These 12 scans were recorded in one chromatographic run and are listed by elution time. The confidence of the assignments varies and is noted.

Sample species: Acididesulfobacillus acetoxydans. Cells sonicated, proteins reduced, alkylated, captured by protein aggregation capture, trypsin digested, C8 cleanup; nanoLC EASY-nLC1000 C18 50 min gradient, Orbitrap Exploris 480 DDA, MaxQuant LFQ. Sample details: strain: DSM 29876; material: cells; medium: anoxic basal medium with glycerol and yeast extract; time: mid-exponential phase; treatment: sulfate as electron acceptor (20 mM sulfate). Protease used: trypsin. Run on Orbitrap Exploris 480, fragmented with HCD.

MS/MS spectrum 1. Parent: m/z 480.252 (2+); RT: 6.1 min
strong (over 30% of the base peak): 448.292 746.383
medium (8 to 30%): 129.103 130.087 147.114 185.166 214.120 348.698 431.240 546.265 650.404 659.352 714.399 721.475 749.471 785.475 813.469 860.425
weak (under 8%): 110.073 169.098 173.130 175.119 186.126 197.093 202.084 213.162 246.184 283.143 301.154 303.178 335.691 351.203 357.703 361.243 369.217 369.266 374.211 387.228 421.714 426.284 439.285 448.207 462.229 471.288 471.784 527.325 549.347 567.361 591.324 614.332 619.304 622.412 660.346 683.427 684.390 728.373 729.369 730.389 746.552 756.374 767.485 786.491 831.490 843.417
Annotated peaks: 175.119: y_1 +R, 303.178: y_2 +Q, 431.240: y_3 +Q, 546.265: y_4 +D, 659.352: y_5 +L, 746.383: y_6 +S, 860.425: y_7 +N, 214.120: b_2 +VN, 301.154: b_3 +S, 728.373: y_6-H2O, 421.714: y_7-H2O++, 197.093: b_2-NH3, 283.143: b_3-H2O, 186.126: a_2
Proposed peptide: VNSLDQQR
Probability correct: 0.99
Next best: none close
Mods: none
Explained intensity: 26%
Bond coverage: 7 of 7
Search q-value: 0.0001

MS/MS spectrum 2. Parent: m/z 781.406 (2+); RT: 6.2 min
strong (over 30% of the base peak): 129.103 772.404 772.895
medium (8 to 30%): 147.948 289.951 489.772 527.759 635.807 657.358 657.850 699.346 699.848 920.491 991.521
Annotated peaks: 920.491: y_9, 991.521: y_10 +A, 657.358: y_13++ +KGH, 699.346: b_7, 772.404: parent-H2O++, 772.895: parent-NH3++
Proposed peptide: TFKGHAGSEKSSGLR
Probability correct: 0.90
Next best: none close
Mods: none
Explained intensity: 60%
Bond coverage: 4 of 14
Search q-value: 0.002

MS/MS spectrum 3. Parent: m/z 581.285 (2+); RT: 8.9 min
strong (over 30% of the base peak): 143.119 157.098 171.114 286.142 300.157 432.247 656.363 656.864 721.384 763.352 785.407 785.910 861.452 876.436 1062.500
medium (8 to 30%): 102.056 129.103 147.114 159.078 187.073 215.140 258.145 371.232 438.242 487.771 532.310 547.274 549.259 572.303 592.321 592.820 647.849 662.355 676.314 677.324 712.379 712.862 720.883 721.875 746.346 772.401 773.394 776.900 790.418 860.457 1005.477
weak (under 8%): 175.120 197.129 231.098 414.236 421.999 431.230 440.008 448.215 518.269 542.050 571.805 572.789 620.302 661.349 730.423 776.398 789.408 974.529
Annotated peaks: 147.114: y_1 +K, 432.247: y_4 +PST, 547.274: y_5 +D, 676.314: y_6 +E, 763.352: y_7 +S, 876.436: y_8 +I, 1005.477: y_9 +E, 1062.500: y_10 +G, 157.098: b_2 +VG, 286.142: b_3 +E, 414.236: y_4-H2O, 129.103: a_2, 258.145: a_3, 300.157: int(GEI), 102.056: immonium E
Proposed peptide: VGEISEDPSTK
Probability correct: 0.99
Next best: none close
Mods: none
Explained intensity: 35%
Bond coverage: 8 of 10
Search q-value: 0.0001

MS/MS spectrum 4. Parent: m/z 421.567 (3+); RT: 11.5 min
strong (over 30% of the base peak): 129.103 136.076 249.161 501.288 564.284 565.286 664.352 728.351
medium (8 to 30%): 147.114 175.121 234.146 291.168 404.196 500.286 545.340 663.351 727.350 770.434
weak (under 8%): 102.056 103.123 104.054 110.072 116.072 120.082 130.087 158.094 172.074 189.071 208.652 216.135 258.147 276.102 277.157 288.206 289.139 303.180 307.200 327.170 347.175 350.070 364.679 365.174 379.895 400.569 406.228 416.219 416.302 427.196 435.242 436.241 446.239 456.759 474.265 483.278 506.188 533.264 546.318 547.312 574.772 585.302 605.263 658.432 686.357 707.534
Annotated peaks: 175.121: y_1 +R, 416.302: y_3 +LK, 208.652: y_3++, 545.340: y_4 +E, 658.432: y_5 +L, 506.188: b_4, 605.263: b_5 +V, 158.094: y_1-NH3, 327.170: b_3-CH4SO, 102.056: immonium E, 104.054: immonium M
Proposed peptide: M(ox)DKDVLELKR
Probability correct: 0.90
Next best: none close
Mods: oxidation on M1
Explained intensity: 9%
Bond coverage: 5 of 9
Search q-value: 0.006

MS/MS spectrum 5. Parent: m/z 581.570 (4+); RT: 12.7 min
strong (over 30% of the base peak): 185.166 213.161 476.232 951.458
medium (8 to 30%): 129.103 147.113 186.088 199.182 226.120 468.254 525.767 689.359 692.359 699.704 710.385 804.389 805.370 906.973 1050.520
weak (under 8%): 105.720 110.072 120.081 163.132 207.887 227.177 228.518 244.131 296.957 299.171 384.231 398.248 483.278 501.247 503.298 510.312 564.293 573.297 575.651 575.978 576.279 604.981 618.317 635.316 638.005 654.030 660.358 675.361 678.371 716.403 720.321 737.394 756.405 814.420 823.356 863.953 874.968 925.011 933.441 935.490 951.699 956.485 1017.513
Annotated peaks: 147.113: y_1 +K, 692.359: y_13++, 756.405: y_14++ +K, 575.978: y_16+++ +VD, 906.973: y_17++ +S, 604.981: y_17+++, 638.005: y_18+++ +V, 699.704: y_20+++ +GQ, 737.394: y_21+++ +L, 227.177: b_2 +LL, 129.103: y_1-H2O, 635.316: y_12-NH3++, 660.358: y_13-CH4SO++, 874.968: y_17-CH4SO++, 199.182: a_2
Proposed peptide: LLGQVSVDKPSSDRPPKAPGM(ox)K
Probability correct: 0.90
Next best: none close
Mods: oxidation on M21
Explained intensity: 23%
Bond coverage: 8 of 21
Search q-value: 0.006
Likely also present: IVFDADRAEK (2+, m/z 582.31): 213.161: b_2, 503.298: y_4, 689.359: y_6, 804.389: y_7, 951.458: y_8, 1050.520: y_9

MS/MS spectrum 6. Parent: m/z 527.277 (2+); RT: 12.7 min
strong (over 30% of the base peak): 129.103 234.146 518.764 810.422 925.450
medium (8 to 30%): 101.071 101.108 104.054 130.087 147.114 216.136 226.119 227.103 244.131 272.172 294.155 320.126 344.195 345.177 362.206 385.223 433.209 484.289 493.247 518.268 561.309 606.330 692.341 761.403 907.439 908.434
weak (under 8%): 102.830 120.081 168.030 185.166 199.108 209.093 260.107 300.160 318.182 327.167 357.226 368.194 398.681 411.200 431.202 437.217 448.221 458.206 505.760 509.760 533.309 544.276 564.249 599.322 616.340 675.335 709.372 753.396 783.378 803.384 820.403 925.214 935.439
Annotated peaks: 147.114: y_1 +K, 234.146: y_2 +S, 362.206: y_3 +Q, 493.247: y_4 +M, 606.330: y_5 +L, 753.396: y_6 +F, 810.422: y_7 +G, 925.450: y_8 +D, 244.131: b_2 +KD, 448.221: b_4 +GF, 561.309: b_5 +L, 692.341: b_6 +M, 820.403: b_7 +Q, 907.439: b_8 +S, 129.103: y_1-H2O, 130.087: y_1-NH3, 344.195: y_3-H2O, 345.177: y_3-NH3, 226.119: b_2-H2O, 227.103: b_2-NH3, 544.276: b_5-NH3, 803.384: b_7-NH3, 101.108: a_1, 216.136: a_2, 533.309: a_5, 518.268: parent-H2O++, 518.764: parent-NH3++, 260.107: int(MQ), 318.182: int(GFL), 320.126: int(DGF), 433.209: int(DGFL), 101.071: immonium Q, 104.054: immonium M, 120.081: immonium F
Proposed peptide: KDGFLMQSK
Probability correct: 0.99
Next best: none close
Mods: none
Explained intensity: 75%
Bond coverage: 8 of 8
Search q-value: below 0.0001

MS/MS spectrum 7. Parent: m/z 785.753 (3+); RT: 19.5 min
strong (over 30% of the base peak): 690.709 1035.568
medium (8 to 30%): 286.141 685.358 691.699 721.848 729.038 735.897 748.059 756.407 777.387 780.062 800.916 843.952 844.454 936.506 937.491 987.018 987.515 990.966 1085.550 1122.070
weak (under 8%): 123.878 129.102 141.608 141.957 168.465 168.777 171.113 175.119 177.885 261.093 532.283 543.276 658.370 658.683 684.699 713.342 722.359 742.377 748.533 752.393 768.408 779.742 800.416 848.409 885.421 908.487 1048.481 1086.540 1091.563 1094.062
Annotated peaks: 175.119: y_1 +R, 1085.550: y_9, 735.897: y_12++ +TRK, 843.952: y_14++ +SE, 936.506: y_16++ +GK, 987.018: y_17++ +T, 1035.568: y_18++ +P, 690.709: y_18+++, 748.059: y_20+++ +GD, 171.113: b_2 +IG, 286.141: b_3 +D, 885.421: b_9, 800.416: b_15++, 779.742: parent-H2O+++, 780.062: parent-NH3+++, 800.916: b_15++ isotope, 844.454: y_14++ isotope, 987.515: y_17++ isotope
Proposed peptide: IGDPTGKSETRKPMTPEELLR
Probability correct: 0.90
Next best: none close
Mods: none
Explained intensity: 59%
Bond coverage: 10 of 20
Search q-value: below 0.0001

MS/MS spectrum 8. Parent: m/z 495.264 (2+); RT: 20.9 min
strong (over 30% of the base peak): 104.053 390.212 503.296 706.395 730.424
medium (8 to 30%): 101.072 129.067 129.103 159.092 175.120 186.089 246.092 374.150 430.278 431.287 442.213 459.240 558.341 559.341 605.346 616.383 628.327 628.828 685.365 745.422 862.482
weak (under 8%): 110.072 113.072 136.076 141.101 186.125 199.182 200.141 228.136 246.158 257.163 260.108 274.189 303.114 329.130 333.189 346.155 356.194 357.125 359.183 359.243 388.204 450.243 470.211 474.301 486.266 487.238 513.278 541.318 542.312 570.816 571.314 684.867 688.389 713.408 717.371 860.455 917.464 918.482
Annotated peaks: 175.120: y_1 +R, 333.189: y_3 +TG, 390.212: y_4 +G, 503.296: y_5 +L, 616.383: y_6 +I, 730.424: y_7 +N, 918.482: y_9 +GM, 129.067: b_2 +AG, 260.108: b_3 +M, 374.150: b_4 +N, 487.238: b_5 +I, 713.408: y_7-NH3, 357.125: b_4-NH3, 470.211: b_5-NH3, 101.072: a_2, 346.155: a_4, 459.240: a_5, 486.266: parent-H2O++, 200.141: int(NI-CO), 228.136: int(NI), 246.092: int(MN), 303.114: int(GMN), 104.053: immonium M
Proposed peptide: AGMNILGTGR
Probability correct: 0.99
Next best: none close
Mods: none
Explained intensity: 54%
Bond coverage: 8 of 9
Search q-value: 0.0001

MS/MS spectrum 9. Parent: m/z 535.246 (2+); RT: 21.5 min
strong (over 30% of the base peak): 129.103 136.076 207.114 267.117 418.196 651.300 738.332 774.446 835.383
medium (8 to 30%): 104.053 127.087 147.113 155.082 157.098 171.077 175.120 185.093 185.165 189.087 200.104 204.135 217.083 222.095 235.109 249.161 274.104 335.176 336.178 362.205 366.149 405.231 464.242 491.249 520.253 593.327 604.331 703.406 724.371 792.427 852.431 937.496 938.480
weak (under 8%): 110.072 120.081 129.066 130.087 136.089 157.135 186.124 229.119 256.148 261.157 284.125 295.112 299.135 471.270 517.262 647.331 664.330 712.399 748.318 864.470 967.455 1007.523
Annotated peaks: 175.120: y_1 +R, 405.231: y_3 +MV, 520.253: y_4 +D, 651.300: y_5 +M, 738.332: y_6 +S, 835.383: y_7 +P, 418.196: y_7++, 235.109: b_2 +AY, 207.114: a_2, 157.098: int(PS-CO), 185.093: int(PS), 104.053: immonium M, 136.076: immonium Y
Proposed peptide: AYPSMDMVR
Probability correct: 0.99
Next best: none close
Mods: none
Explained intensity: 50%
Bond coverage: 6 of 8
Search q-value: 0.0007

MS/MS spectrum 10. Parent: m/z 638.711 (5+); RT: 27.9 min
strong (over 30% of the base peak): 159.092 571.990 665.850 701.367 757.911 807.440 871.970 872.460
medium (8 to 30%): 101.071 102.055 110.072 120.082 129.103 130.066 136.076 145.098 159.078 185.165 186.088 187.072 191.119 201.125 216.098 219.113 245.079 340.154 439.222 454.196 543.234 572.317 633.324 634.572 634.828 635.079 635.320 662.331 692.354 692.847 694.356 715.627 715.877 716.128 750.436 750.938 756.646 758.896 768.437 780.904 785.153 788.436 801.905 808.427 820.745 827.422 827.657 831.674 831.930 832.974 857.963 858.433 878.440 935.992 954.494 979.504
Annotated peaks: 665.850: y_13++, 701.367: y_14++ +A, 757.911: y_15++ +L, 807.440: y_16++ +V, 871.970: y_17++ +E, 935.992: y_18++ +Q, 979.504: y_19++ +S, 543.234: b_6, 129.103: y_1-H2O, 692.354: y_14-H2O++, 692.847: y_14-NH3++, 454.196: b_5-H2O, 102.055: a_1, 216.098: int(GTG), 101.071: immonium Q, 159.092: immonium W
Proposed peptide: ESSPAASTWADESQEVLAGTGERELGGNGRK
Probability correct: 0.90
Next best: none close
Mods: none
Explained intensity: 41%
Bond coverage: 8 of 30
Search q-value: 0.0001

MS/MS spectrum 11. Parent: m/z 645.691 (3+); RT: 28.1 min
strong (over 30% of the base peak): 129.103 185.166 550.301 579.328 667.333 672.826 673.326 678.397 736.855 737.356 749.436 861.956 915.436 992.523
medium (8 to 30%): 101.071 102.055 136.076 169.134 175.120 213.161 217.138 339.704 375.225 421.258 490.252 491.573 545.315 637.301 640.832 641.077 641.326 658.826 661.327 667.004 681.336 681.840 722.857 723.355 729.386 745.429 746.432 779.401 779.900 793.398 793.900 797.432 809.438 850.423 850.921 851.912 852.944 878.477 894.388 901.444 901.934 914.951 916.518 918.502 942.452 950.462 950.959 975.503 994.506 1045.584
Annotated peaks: 797.432: y_14++, 861.956: y_15++ +E, 918.502: y_16++ +L, 213.161: b_2 +VL, 852.944: y_15-H2O++, 185.166: a_2, 101.071: immonium Q, 102.055: immonium E
Proposed peptide: VLEDSEIMKKISSLQKS
Probability correct: 0.60
Next best: something else [0.40]
Likely also present: PIRPDERDYMAQINEAKEFVR (4+, m/z 645.08): 175.120: y_1, 421.258: y_3, 550.301: y_4, 579.328: b_5, 678.397: y_5, 878.477: y_7, 992.523: y_8

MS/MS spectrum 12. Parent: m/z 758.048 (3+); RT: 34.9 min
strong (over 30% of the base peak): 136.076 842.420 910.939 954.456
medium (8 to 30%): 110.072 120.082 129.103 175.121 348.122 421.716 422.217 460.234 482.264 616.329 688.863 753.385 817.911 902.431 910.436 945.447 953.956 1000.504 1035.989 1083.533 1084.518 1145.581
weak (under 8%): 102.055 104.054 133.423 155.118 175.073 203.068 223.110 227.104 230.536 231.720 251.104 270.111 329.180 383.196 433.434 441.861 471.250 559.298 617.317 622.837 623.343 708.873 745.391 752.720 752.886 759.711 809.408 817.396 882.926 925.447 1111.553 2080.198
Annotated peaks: 175.121: y_1 +R, 460.234: y_4 +GPM, 616.329: y_6 +GV, 842.420: y_8 +PE, 421.716: y_8++, 1000.504: y_10 +GT, 559.298: b_5, 925.447: y_9-H2O, 1083.533: y_11-H2O, 1084.518: y_11-NH3, 102.055: immonium E, 104.054: immonium M
Proposed peptide: VMTLNPGDIVMTGTPEGVGPMR
Probability correct: 0.90
Next best: none close
Mods: none
Explained intensity: 18%
Bond coverage: 6 of 21
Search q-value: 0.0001